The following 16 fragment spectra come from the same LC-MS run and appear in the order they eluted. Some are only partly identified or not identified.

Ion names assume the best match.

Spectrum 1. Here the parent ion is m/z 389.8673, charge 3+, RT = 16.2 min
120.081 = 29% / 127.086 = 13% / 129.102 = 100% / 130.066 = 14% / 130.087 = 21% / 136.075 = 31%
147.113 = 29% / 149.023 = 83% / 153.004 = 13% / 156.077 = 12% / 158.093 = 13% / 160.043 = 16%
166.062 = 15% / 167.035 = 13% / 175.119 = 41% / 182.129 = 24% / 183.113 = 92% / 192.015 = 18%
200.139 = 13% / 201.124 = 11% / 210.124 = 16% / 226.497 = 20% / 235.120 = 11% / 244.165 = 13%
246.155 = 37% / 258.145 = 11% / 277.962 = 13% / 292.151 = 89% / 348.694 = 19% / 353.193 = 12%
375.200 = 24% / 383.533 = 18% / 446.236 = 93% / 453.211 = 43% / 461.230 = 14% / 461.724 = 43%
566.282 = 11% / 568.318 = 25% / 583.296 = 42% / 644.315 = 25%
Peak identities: y(1) at 175.119 | y(2) at 246.155 | y(3) at 375.200 | y(4) at 446.236 | y(5) at 583.296 | y(5)^2+ at 292.151 | y(6)^2+ at 348.694 | b(8)^2+ at 461.230 | y(1)-17 at 158.093 | y(8)-17^2+ at 461.724 | b(2)-18 at 210.124 | b(4)-18 at 453.211 | a(2) at 200.139 | p-18^3+ at 383.533
Proposed peptide: QVQDIHAEAR isolated at M+1
Est. probability: 0.85
Close rivals: none
Bonds covered: 6 of 9
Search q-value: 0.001

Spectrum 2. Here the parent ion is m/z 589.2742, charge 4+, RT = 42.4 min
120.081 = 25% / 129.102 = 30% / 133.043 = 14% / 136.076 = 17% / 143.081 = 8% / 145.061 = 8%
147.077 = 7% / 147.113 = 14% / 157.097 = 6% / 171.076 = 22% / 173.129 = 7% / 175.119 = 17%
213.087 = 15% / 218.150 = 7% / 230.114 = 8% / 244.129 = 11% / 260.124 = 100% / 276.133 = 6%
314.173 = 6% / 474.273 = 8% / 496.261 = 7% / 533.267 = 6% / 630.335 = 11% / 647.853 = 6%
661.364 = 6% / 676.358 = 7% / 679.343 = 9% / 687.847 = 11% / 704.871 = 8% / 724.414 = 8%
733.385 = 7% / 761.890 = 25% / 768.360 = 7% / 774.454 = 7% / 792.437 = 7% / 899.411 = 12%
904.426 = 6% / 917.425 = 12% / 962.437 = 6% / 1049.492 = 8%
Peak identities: y(1) at 175.119 | y(4) at 533.267 | y(5) at 661.364 | y(6) at 774.454 | y(11)^2+ at 630.335 | b(2) at 276.133 | imm. F at 120.081 | imm. C(cam) at 133.043
Proposed peptide: FQTAC(+57.02)PDC(+57.02)NGEGEIIKDKDR isolated at M+1
Est. probability: 0.45
Close rivals: FQTAC(+57.02)PDC(+57.02)N(+0.98)GEGEIIKDKDR, probability 0.45
The 1 Da shift has two readings: isotope or deamidation.

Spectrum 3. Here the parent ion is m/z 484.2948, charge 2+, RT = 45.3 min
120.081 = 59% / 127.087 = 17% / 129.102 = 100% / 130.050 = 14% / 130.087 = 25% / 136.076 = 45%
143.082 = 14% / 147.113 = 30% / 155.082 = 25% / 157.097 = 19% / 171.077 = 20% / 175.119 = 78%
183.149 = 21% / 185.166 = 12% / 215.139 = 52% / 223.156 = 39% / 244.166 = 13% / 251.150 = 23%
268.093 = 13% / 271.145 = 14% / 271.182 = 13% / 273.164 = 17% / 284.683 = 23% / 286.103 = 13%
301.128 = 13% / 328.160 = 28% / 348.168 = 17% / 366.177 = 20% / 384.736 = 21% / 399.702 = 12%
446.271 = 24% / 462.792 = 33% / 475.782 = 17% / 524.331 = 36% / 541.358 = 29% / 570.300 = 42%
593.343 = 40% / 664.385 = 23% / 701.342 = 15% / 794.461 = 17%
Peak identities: y(1) at 175.119 | y(4) at 541.358 | y(4)^2+ at 271.182 | b(1) at 157.097 | b(2) at 271.145 | b(3) at 328.160 | y(4)-17 at 524.331 | y(7)-17 at 794.461 | a(1) at 129.102 | p-17^2+ at 475.782
Proposed peptide: (+43.01)-INGVPLRR
Est. probability: 0.90
Close rivals: none
Bonds covered: 5 of 7
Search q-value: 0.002

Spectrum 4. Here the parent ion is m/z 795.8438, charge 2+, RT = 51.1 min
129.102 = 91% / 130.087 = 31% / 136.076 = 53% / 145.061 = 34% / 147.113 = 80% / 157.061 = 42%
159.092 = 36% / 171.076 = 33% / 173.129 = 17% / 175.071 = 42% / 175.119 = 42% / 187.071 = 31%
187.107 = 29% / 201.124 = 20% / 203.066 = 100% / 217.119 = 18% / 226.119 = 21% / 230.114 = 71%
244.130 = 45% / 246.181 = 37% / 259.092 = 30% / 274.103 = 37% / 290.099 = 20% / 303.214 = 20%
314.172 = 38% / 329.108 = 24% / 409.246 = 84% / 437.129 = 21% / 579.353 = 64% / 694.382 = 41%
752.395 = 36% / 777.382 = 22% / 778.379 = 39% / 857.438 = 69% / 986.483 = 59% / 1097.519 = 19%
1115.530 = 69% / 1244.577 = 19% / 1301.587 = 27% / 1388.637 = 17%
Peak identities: nothing assigned
Proposed peptide: unknown

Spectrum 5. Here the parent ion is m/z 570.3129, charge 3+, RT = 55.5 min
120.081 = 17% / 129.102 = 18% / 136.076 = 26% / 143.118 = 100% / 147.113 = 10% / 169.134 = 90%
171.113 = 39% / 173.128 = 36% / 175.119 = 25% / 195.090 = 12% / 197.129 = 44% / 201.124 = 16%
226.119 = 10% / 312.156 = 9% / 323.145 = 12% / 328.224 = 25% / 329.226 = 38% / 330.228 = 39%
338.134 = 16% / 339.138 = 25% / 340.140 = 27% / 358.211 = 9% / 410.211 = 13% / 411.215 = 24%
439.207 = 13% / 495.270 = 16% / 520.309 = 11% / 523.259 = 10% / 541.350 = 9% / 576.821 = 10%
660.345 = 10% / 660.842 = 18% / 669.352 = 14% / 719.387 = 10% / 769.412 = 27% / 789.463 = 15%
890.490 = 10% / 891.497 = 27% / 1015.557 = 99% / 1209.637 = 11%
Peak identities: y(1) at 175.119 | y(5) at 541.350 | y(7) at 789.463 | y(9) at 1015.557 | y(11) at 1209.637 | y(12)^2+ at 669.352 | y(14)^2+ at 769.412 | b(2) at 171.113 | y(12)-18^2+ at 660.345 | y(12)-17^2+ at 660.842 | a(2) at 143.118 | int(QGH) at 323.145 | imm. F at 120.081
Proposed peptide: AVTVQGHPEFTGPIVR isolated at M+1
Est. probability: 0.99
Close rivals: none
Bonds covered: 7 of 15
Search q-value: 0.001

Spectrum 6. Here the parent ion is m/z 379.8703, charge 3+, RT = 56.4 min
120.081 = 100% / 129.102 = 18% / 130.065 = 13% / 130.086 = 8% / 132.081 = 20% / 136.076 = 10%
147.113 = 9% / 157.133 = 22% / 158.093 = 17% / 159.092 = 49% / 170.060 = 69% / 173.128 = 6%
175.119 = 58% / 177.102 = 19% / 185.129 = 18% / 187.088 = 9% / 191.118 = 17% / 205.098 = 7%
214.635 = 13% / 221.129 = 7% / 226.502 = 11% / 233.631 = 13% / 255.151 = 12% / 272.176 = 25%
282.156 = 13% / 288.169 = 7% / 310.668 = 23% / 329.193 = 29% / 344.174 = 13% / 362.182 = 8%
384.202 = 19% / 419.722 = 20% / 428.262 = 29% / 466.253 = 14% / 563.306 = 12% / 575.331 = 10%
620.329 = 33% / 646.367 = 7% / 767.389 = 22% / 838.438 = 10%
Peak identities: y(1) at 175.119 | y(2) at 272.176 | y(3) at 329.193 | y(4) at 466.253 | y(4)^2+ at 233.631 | y(5) at 563.306 | y(5)^2+ at 282.156 | y(6) at 620.329 | y(6)^2+ at 310.668 | y(7) at 767.389 | y(7)^2+ at 384.202 | y(8) at 838.438 | y(8)^2+ at 419.722 | y(1)-17 at 158.093 | int(IA-28) at 157.133 | int(FG-28) at 177.102 | int(IA) at 185.129 | int(FG) at 205.098 | imm. F at 120.081 | imm. W at 159.092
Proposed peptide: WIAFGPHGPR
Est. probability: 0.99
Close rivals: none
Bonds covered: 8 of 9
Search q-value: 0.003

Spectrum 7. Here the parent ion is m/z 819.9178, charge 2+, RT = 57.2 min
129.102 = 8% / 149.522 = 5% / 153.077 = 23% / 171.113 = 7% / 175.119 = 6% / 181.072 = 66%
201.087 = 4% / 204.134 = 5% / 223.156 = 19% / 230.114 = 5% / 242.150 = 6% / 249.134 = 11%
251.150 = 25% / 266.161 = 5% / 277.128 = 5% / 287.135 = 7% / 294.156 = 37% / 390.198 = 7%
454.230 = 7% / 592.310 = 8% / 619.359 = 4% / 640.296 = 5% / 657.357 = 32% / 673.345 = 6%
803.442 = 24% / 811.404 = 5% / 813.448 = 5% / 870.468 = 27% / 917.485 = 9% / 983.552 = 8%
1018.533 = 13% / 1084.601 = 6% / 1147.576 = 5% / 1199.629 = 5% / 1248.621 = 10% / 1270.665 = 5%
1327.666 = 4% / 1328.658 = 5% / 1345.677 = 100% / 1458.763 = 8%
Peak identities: y(1) at 175.119 | y(5) at 619.359 | y(7) at 803.442 | y(8) at 917.485 | y(9) at 1018.533 | y(10) at 1147.576 | y(11) at 1248.621 | y(12) at 1345.677 | y(12)^2+ at 673.345 | y(13) at 1458.763 | b(1) at 181.072 | b(2) at 294.156 | y(12)-18 at 1327.666 | y(12)-17 at 1328.658 | a(1) at 153.077 | a(2) at 266.161 | p-17^2+ at 811.404 | int(PTETNP) at 640.296
Proposed peptide: (+43.01)-HLPTETNPSPALYR
Est. probability: 0.85
Close rivals: none
Bonds covered: 9 of 13
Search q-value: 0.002

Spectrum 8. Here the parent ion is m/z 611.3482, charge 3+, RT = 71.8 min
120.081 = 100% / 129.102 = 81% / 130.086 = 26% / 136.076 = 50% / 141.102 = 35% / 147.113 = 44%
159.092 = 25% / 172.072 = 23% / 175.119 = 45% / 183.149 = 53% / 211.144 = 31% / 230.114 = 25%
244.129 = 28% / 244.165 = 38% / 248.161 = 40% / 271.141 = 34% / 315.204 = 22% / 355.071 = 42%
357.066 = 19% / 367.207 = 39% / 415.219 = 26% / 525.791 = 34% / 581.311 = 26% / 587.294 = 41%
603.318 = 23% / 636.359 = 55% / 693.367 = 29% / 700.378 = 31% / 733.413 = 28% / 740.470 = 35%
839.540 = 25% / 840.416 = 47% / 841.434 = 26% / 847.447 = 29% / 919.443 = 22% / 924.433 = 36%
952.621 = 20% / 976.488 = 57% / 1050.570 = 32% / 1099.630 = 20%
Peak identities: y(1) at 175.119 | y(6) at 636.359 | y(7) at 733.413 | y(7)^2+ at 367.207 | y(8) at 847.447 | b(9) at 1099.630 | a(1) at 129.102 | imm. Y at 136.076
Proposed peptide: (+43.01)-ILVRPLYSNPPVHGAR
Est. probability: 0.30
Close rivals: none

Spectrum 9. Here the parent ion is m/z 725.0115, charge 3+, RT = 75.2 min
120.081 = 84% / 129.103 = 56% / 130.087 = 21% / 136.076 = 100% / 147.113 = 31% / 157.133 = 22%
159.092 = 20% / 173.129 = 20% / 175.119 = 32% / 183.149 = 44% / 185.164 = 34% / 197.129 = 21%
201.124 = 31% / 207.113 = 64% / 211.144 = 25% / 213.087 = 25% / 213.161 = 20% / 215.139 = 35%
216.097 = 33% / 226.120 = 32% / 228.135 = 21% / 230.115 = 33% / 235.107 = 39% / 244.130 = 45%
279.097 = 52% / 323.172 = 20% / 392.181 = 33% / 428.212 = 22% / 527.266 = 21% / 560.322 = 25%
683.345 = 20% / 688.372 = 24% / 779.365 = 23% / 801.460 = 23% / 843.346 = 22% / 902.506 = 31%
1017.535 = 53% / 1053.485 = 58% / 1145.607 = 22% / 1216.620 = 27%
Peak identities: y(1) at 147.113 | y(7) at 843.346 | y(9) at 1053.485 | b(2) at 279.097 | b(3) at 392.181 | y(1)-18 at 129.103 | y(1)-17 at 130.087 | imm. Y at 136.076
Proposed peptide: YDLVQLASNDPIEDDHAEK isolated at M+1
Est. probability: 0.90
Close rivals: none
Bonds covered: 5 of 18
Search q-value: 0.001

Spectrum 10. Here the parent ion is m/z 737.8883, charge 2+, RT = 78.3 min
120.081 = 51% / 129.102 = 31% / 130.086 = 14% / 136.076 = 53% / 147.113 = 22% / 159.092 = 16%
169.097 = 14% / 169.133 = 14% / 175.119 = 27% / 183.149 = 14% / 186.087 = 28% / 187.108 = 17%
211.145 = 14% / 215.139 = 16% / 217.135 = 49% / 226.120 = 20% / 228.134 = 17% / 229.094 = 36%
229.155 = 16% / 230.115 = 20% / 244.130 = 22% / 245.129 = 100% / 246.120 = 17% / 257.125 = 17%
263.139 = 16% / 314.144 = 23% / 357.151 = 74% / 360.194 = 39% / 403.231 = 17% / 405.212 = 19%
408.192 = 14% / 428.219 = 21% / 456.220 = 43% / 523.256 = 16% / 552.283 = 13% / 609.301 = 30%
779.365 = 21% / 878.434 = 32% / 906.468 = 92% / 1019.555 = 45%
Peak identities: y(1) at 147.113 | y(4) at 405.212 | y(5) at 552.283 | y(6) at 609.301 | y(9) at 906.468 | y(10) at 1019.555 | b(2) at 229.094 | b(3) at 357.151 | b(4) at 456.220 | y(1)-18 at 129.102 | y(1)-17 at 130.086 | y(2)-17 at 244.130 | imm. F at 120.081
Proposed peptide: (+43.01)-GQQVLPSIGFGSNK
Est. probability: 0.90
Close rivals: none
Bonds covered: 8 of 13
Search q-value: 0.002

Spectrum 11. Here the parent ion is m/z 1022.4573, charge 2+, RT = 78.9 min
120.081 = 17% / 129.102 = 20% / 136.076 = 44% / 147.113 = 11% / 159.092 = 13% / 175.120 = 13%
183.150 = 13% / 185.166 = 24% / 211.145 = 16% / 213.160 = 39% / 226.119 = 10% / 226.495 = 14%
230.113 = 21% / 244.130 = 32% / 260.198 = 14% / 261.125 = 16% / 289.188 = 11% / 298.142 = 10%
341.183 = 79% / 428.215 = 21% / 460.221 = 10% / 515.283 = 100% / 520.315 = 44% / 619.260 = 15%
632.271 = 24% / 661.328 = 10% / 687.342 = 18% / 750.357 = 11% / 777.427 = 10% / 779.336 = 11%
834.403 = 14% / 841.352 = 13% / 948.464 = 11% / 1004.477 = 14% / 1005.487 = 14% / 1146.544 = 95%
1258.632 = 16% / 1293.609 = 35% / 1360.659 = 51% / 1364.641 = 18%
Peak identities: y(1) at 147.113 | y(2) at 260.198 | y(4) at 520.315 | y(6) at 777.427 | y(12) at 1360.659 | y(1)-18 at 129.102 | y(8)-17 at 1004.477 | b(6)-64 at 619.260 | imm. Y at 136.076 | imm. W at 159.092 | y(8)-17 13C at 1005.487
Proposed peptide: YGPSMM(+15.99)PGGQEDAWPYIK isolated at M+1
Est. probability: 0.70
Close rivals: YGPSM(+15.99)MPGGQEDAWPYIK isolated at M+1, probability 0.20
The peaks do not settle the modification site.

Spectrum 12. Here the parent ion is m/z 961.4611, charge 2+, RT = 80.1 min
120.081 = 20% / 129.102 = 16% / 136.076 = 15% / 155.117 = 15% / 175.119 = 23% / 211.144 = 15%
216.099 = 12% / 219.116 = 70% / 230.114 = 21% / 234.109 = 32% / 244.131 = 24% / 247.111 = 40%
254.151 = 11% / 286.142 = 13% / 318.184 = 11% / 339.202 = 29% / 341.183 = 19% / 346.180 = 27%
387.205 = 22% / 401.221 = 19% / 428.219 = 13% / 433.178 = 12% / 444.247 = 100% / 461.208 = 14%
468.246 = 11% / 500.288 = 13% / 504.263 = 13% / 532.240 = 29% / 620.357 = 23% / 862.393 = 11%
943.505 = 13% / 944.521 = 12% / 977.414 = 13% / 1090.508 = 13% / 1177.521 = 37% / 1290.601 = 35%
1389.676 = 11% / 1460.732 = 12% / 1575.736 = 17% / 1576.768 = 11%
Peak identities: y(4) at 504.263 | y(7) at 862.393 | y(8) at 977.414 | y(9) at 1090.508 | y(10) at 1177.521 | y(11) at 1290.601 | y(12) at 1389.676 | y(13) at 1460.732 | y(14) at 1575.736 | b(2) at 247.111 | b(3) at 346.180 | b(4) at 461.208 | b(5) at 532.240 | b(9) at 944.521 | y(1)-18 at 129.102 | b(5)-64 at 468.246 | a(2) at 219.116 | a(3) at 318.184 | int(VDA) at 286.142
Proposed peptide: M(+15.99)VVDAVLSLDQDDLDEK isolated at M+1
Est. probability: 0.99
Close rivals: none
Bonds covered: 10 of 16
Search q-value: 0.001

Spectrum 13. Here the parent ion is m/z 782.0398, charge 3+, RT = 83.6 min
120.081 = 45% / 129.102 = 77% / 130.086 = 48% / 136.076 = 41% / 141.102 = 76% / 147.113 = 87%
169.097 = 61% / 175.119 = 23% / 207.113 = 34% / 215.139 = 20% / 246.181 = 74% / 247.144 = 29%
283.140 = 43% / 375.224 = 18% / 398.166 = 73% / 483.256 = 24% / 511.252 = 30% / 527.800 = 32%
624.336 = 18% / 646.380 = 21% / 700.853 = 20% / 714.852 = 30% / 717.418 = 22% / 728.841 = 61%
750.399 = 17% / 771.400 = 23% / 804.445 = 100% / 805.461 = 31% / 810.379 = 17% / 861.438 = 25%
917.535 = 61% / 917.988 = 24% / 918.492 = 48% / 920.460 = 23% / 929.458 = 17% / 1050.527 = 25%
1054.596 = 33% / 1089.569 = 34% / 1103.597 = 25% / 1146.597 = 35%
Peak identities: y(1) at 175.119 | y(12)^2+ at 728.841 | y(13)^2+ at 810.379 | a(2) at 207.113 | imm. F at 120.081 | imm. Y at 136.076
Proposed peptide: SFQFITYPGQNHFAC(+57.02)QEIR isolated at M+1
Est. probability: 0.55
Close rivals: none

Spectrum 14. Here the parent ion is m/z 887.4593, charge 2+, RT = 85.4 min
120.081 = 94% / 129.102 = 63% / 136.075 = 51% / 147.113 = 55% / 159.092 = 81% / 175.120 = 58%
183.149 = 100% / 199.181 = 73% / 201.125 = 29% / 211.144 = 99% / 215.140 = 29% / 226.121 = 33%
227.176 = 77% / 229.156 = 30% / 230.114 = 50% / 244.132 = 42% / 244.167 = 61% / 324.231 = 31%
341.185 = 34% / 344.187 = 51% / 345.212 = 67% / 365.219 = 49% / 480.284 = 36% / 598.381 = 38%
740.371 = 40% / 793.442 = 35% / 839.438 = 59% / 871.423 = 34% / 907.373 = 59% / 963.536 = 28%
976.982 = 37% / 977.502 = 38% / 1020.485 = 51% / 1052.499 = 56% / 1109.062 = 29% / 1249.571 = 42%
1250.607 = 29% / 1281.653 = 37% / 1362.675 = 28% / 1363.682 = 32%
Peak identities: y(1) at 147.113 | y(8) at 907.373 | y(9) at 1020.485 | y(11) at 1249.571 | y(12) at 1362.675 | b(2) at 201.125 | y(1)-18 at 129.102 | y(12) 13C at 1363.682
Proposed peptide: ISPILTQIGEDAEMQK isolated at M+1
Est. probability: 0.85
Close rivals: none
Bonds covered: 6 of 15
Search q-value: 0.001

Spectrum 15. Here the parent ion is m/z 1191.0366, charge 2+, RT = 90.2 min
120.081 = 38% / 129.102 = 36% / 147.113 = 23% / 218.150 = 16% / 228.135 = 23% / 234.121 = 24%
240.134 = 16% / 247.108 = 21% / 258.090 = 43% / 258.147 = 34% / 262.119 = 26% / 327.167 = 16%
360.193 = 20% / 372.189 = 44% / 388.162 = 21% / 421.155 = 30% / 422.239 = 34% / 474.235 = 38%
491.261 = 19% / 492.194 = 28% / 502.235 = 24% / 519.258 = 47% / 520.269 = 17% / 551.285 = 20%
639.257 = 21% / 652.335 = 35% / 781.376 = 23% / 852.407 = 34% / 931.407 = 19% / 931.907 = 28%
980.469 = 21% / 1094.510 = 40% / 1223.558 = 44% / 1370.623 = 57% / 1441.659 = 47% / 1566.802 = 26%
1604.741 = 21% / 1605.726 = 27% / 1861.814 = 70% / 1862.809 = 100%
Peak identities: y(1) at 147.113 | y(2) at 218.150 | y(4) at 422.239 | y(5) at 551.285 | y(6) at 652.335 | y(7) at 781.376 | y(8) at 852.407 | y(9) at 980.469 | y(10) at 1094.510 | y(11) at 1223.558 | y(12) at 1370.623 | y(13) at 1441.659 | y(14) at 1604.741 | y(16) at 1861.814 | y(16)^2+ at 931.407 | b(3) at 258.147 | b(4) at 372.189 | b(5) at 519.258 | y(1)-18 at 129.102 | b(3)-18 at 240.134 | b(5)-17 at 502.235 | a(5) at 491.261 | int(IN) at 228.135 | int(PC(+57.02)) at 258.090 | int(NF) at 262.119 | int(PC(+57.02)Y) at 421.155 | int(PC(+57.02)YA) at 492.194 | int(PC(+57.02)YAF) at 639.257 | imm. F at 120.081 | y(16)^2+ 13C at 931.907 | y(16) 13C at 1862.809
Proposed peptide: SGINFPC(+57.02)YAFENQAETEGFAK isolated at M+1
Est. probability: 0.99
Close rivals: none
Bonds covered: 16 of 20
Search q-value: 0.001

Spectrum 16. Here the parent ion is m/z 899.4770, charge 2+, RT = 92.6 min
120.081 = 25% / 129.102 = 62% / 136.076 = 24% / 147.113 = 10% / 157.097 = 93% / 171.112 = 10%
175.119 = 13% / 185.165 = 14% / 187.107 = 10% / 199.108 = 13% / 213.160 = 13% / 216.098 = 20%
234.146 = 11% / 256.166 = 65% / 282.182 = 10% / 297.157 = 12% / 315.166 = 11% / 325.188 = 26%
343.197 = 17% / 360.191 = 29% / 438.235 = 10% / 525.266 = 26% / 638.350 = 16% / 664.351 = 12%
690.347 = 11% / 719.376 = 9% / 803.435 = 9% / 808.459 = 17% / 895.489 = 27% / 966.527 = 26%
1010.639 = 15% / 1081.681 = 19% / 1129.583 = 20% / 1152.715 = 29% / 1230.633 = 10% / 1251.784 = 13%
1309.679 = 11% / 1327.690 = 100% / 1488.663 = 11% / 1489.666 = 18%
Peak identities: y(1) at 147.113 | y(2) at 234.146 | y(4) at 438.235 | y(5) at 525.266 | y(6) at 638.350 | y(8) at 808.459 | y(9) at 895.489 | y(10) at 966.527 | y(11) at 1129.583 | y(12) at 1230.633 | y(13) at 1327.690 | y(13)^2+ at 664.351 | b(1) at 157.097 | b(2) at 256.166 | b(3) at 343.197 | y(13)-18 at 1309.679 | y(14)-18^2+ at 719.376 | b(3)-18 at 325.188 | a(1) at 129.102 | int(GL) at 171.112 | int(VS) at 187.107 | int(PT) at 199.108 | int(SQ) at 216.098 | int(VSQ-18) at 297.157 | int(VSQ) at 315.166 | imm. F at 120.081 | imm. Y at 136.076
Proposed peptide: (+43.01)-LVSQPTYASGLISGFSK
Est. probability: 0.85
Close rivals: none
Bonds covered: 14 of 16
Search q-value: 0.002

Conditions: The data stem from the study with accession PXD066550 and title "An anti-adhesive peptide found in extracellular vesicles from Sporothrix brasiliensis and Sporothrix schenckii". Sample from Sporothrix sp. Protease for the digest: trypsin. Run on Orbitrap Exploris 480, fragmented with HCD.